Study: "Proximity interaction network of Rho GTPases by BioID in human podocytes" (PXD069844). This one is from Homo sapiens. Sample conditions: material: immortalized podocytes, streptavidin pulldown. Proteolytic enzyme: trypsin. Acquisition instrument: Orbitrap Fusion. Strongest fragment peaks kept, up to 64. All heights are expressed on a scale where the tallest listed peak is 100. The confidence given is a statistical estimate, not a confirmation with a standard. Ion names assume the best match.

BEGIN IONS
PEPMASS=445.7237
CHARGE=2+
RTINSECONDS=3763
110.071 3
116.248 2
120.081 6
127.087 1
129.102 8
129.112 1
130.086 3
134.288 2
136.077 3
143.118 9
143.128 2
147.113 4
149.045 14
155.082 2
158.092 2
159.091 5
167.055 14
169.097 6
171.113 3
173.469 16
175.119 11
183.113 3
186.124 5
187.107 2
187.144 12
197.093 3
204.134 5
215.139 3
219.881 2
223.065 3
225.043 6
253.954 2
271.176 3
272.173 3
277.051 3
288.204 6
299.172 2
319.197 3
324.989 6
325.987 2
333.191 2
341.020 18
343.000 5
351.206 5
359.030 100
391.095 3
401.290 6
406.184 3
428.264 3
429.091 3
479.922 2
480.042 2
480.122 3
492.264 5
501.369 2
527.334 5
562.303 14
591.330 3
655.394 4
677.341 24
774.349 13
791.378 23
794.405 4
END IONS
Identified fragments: y(1)+ at 175.119, y(2)+ at 288.204, y(3)+ at 401.290, y(4)+ at 562.303, y(5)+ at 677.341, y(6)+ at 791.378, y(1)-NH3+ at 158.092, y(2)-NH3+ at 271.176, y(6)-NH3+ at 774.349, b(2)-NH3+ at 197.093, a(2)+ at 186.124, internal NDC(+58.01) at 391.095
Sequence: VNDC(+58.01)ILR (prob. 0.99)
Calculated mass: 889.4328 Da
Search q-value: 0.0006
Measured neutral mass: 889.433 Da
Stretches of unproven order: none